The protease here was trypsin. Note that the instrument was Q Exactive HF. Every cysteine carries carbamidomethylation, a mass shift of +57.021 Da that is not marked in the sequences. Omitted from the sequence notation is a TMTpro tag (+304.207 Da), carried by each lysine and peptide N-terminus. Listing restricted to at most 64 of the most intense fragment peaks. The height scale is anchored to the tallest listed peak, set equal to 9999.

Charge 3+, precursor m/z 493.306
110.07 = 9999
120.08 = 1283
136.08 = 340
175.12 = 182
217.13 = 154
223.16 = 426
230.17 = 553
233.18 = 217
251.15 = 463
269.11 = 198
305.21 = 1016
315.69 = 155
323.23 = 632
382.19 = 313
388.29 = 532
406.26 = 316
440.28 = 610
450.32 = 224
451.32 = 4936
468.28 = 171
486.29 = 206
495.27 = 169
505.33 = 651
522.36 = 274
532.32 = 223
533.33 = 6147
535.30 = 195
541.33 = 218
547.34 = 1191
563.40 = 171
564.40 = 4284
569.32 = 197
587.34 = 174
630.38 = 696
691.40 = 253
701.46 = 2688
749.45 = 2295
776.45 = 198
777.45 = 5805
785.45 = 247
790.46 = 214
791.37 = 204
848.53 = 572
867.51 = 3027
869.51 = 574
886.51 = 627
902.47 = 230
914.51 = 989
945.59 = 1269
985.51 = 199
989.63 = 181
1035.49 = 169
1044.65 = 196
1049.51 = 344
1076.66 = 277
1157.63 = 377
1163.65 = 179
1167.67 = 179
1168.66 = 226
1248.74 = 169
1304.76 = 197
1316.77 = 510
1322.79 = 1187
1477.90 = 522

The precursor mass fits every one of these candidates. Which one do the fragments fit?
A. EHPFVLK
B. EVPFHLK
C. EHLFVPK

Answer: B

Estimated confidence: 99%
Fragment ions: 110.07 = imm H; 533.33 = b2; 777.45 = b4; 451.32 = y1; 564.40 = y2; 701.46 = y3; 749.45 = a4; 120.08 = imm F; 945.59 = y5; 305.21 = tag ion; 914.51 = b5; 630.38 = b3; 505.33 = a2; 886.51 = a5; 848.53 = y4; 1477.90 = p; 251.15 = HL internal; 223.16 = HL-CO internal; 406.26 = a1; 382.19 = PFH internal; 1044.65 = y6; 495.27 = PFHL internal